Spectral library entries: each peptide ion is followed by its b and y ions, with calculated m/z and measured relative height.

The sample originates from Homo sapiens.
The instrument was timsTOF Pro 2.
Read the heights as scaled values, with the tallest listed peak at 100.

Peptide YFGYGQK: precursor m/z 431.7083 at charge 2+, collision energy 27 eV
275.171 100 y2
311.139 26 b2
332.193 41 y3
552.278 82 y5
699.346 24 y6

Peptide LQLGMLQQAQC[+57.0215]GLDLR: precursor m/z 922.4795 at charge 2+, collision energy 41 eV
175.119 70 y1
242.150 51 b2
288.203 32 y2
355.234 17 b3
403.230 86 y3
412.255 41 b4
543.296 95 b5
573.336 36 y5
656.380 29 b6
733.366 79 y6
784.439 26 b7
861.425 100 y7
912.497 80 b8
932.462 13 y8
983.534 84 b9
1060.520 13 y9
1188.579 14 y10
1271.624 30 b11
1301.663 55 y11
1432.703 29 y12
1489.725 42 y13
1556.756 26 b14
1602.809 14 y14

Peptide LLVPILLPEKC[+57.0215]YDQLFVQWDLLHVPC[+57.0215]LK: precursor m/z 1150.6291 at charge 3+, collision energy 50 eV
227.175 83 b2
423.297 92 b4
490.292 38 y8++
517.280 71 y4
536.381 71 b5
547.805 47 y9++
616.349 100 y5
640.845 32 y10++
649.465 36 b6
753.408 85 y6
754.408 73 y12++
979.576 39 y8
1280.682 17 y10
1401.211 15 y22++
1562.822 39 y25++

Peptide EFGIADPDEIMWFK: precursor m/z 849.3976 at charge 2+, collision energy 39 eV
277.118 100 b2
294.181 61 y2
334.140 92 b3
447.224 36 b4
480.261 62 y3
518.261 74 b5
611.301 44 y4
633.288 39 b6
724.385 39 y5
853.428 67 y6
968.455 16 y7
1065.507 89 y8
1180.534 89 y9
1251.571 84 y10
1421.677 18 y12

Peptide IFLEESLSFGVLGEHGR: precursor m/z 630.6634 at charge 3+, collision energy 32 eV
261.160 16 b2
369.199 57 y3
384.212 26 y7++
498.242 33 y4
503.286 22 b4
529.773 28 y10++
555.263 74 y5
586.315 16 y11++
629.831 40 y12++
668.347 100 y6
694.352 17 y13++
719.361 23 b6
758.873 9 y14++
767.416 9 y7
815.415 16 y15++
824.437 39 y8
832.445 16 b7
888.949 8 y16++
971.506 27 y9
1058.538 9 y10
1171.622 31 y11
1258.654 8 y12

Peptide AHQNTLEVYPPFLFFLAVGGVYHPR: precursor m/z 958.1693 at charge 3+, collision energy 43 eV
272.172 33 y2
337.162 33 b3
409.231 40 y3
447.227 9 b8++
451.205 20 b4
478.259 49 y9++
534.801 75 y10++
552.253 8 b5
572.294 11 y4
577.285 26 b10++
608.335 53 y11++
625.812 100 b11++
665.337 16 b6
671.362 17 y5
681.870 18 y12++
699.346 28 b12++
728.384 23 y6
755.888 43 b13++
785.405 51 y7
794.379 7 b7
829.422 16 b14++
860.472 46 y15++
884.474 65 y8
893.448 35 b8
902.956 27 b15++
908.998 20 y16++
955.511 45 y9
959.499 57 b16++
990.530 38 y17++
995.017 17 b17++
1056.511 53 b9
1068.595 21 y10
1073.062 47 b19++
1101.573 29 b20++
1153.564 7 b10
1215.663 7 y11
1268.673 41 y22++
1332.702 32 y23++
1362.732 7 y12
1397.685 18 b12
1475.816 35 y13
1510.769 47 b13

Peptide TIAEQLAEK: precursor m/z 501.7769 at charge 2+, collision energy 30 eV
347.193 54 y3
415.219 19 b4
460.277 29 y4
588.335 15 y5
717.378 47 y6
788.415 100 y7
901.499 14 y8